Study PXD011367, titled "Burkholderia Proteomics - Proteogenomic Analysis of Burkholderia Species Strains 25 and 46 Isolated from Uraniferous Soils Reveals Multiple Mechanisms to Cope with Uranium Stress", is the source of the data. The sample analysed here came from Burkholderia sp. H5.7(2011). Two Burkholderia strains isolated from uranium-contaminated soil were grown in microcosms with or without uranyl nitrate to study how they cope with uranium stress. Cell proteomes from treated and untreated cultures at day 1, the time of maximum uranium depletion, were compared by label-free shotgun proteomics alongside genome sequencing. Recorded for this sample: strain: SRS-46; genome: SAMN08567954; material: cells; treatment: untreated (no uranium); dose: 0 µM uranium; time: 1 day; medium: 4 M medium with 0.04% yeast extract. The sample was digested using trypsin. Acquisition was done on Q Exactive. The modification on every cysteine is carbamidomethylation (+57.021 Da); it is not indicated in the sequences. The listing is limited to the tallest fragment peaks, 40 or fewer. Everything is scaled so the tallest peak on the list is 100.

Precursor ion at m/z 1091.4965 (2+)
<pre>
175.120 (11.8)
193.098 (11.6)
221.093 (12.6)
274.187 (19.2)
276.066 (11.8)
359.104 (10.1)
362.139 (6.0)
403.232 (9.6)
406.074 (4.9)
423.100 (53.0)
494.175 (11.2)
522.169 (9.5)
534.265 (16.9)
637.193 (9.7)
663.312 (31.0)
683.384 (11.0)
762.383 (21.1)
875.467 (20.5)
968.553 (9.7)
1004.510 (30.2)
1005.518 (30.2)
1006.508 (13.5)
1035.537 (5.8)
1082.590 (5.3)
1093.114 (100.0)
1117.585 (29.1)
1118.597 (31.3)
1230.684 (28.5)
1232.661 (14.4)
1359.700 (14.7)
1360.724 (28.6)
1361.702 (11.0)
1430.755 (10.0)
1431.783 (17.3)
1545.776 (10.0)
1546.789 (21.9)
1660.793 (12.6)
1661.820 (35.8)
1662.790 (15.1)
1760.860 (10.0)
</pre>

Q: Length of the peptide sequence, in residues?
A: The peptide is 18 residues long.

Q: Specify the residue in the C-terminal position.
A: Arginine, R.

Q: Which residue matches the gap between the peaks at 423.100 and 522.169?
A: They sit 99.069 apart, and that matches valine (V) (residue mass 99.068).

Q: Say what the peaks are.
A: 175.12 is y1 +R | 274.19 is y2 +V | 403.23 is y3 +E | 534.27 is y4 +M | 663.31 is y5 +E | 762.38 is y6 +V | 875.47 is y7 +L | 1004.51 is y8 +E | 1117.59 is y9 +L | 1230.68 is y10 +L | 1359.70 is y11 +E | 1430.76 is y12 +A | 1545.78 is y13 +D | 1660.79 is y14 +D | 276.07 is b2 +CD | 423.10 is b3 +M[Oxidation] | 522.17 is b4 +V | 637.19 is b5 +D | 359.10 is b3-CH4SO | 494.18 is a4 | 362.14 is int(DM[Oxidation]V) | 1005.52 is y8 13C | 1118.60 is y9 13C

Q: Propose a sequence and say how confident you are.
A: CDM[Oxidation]VDDAELLELVEMEVR
Assignment confidence: 0.99